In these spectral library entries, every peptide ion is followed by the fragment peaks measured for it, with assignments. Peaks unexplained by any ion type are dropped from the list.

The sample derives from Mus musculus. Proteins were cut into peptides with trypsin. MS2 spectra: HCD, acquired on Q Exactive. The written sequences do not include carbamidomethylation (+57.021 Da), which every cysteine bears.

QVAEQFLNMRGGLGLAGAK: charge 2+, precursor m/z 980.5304
147.113; 6 = y1
200.140; 9 = a2
201.087; 3 = internal AE
218.150; 2 = y2
228.135; 8 = b2
275.172; 10 = y3
299.173; 4 = b3
346.209; 11 = y4
411.189; 3 = b4-NH3
428.211; 4 = b4
516.317; 5 = y6
556.276; 2 = b5
686.314; 3 = b6-NH3
758.413; 3 = y15-NH3^2
766.925; 4 = y15^2
831.444; 4 = y16^2
866.962; 15 = y17^2
898.467; 3 = b18-H2O^2
899.537; 3 = y10
907.484; 3 = b18^2
916.504; 3 = y18^2
971.525; 38 = parent-H2O^2
972.017; 100 = parent-NH3^2
1030.588; 5 = y11
1127.603; 3 = y12-NH3
1144.630; 9 = y12
1217.620; 2 = b10
1257.709; 6 = y13
1404.781; 9 = y14
1515.805; 3 = y15-NH3
1532.845; 5 = y15
1614.830; 4 = b15
1661.865; 4 = y16
1685.890; 6 = b16
1732.918; 6 = y17
Assignment confidence: confident

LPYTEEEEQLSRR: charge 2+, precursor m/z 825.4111
136.075; 5 = immonium Y
175.119; 32 = y1
183.149; 3 = a2
211.145; 3 = b2
401.228; 3 = y3-NH3
459.249; 5 = y7^2
514.314; 3 = y4-NH3
523.763; 4 = y8^2
588.290; 3 = y9^2
638.812; 5 = y10^2
659.396; 11 = y5
720.343; 28 = y11^2
733.344; 4 = b6
759.874; 3 = y12-H2O^2
760.354; 11 = y12-NH3^2
768.869; 35 = y12^2
788.433; 12 = y6
816.404; 79 = parent-H2O^2
816.901; 100 = parent-NH3^2
862.378; 6 = b7
917.474; 4 = y7
1029.496; 4 = y8-NH3
1259.591; 11 = y10-NH3
1422.671; 5 = y11-NH3
1475.706; 13 = b12
Assignment confidence: confident

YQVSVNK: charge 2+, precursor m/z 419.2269
60.045; 14 = immonium S
72.082; 15 = immonium V
84.045; 3 = immonium Q-NH3
84.082; 19 = immonium K-NH3
87.056; 2 = immonium N
101.072; 2 = immonium Q
129.103; 30 = y1-H2O
130.087; 14 = y1-NH3
136.076; 100 = immonium Y
147.113; 23 = y1
244.131; 3 = y2-NH3
261.156; 21 = y2
275.103; 10 = b2-NH3
292.129; 29 = b2
328.690; 3 = y6-H2O^2
360.224; 3 = y3
391.197; 2 = b3
447.256; 14 = y4
546.324; 20 = y5
657.358; 2 = y6-NH3
Assignment confidence: confident

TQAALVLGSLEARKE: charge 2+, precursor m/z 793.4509
212.103; 52 = b2-H2O
230.114; 49 = b2
256.167; 12 = internal AAL
283.142; 5 = b3-H2O
301.151; 41 = b3
354.179; 5 = b4-H2O
355.234; 11 = internal AALV
372.190; 35 = b4
457.280; 5 = a5
467.264; 16 = b5-H2O
485.272; 31 = b5
503.295; 5 = y4
566.333; 7 = b6-H2O
567.321; 7 = b6-NH3
584.343; 30 = b6
632.343; 14 = y5
678.903; 16 = y13^2
697.431; 7 = b7
745.426; 6 = y6
784.451; 12 = parent-H2O^2
784.941; 13 = parent-NH3^2
832.453; 22 = y7
889.475; 100 = y8
1002.560; 95 = y9
1101.628; 58 = y10
1214.719; 36 = y11
1285.751; 13 = y12
1356.778; 30 = y13
Assignment confidence: confident

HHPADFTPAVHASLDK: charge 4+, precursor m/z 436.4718
129.103; 73 = y1-H2O
130.087; 78 = y1-NH3
147.113; 100 = y1
244.129; 17 = y2-H2O
262.140; 99 = y2
275.126; 50 = b2
279.625; 18 = b5^2
335.679; 7 = y6^2
357.215; 11 = y3-H2O
375.225; 34 = y3
385.211; 13 = y7^2
462.259; 8 = y4
469.259; 38 = y9^2
533.294; 12 = y5
558.239; 17 = b5
593.314; 19 = y11^2
670.353; 17 = y6
705.312; 12 = b6
769.419; 10 = y7
840.457; 9 = y8
937.514; 12 = y9
Assignment confidence: confident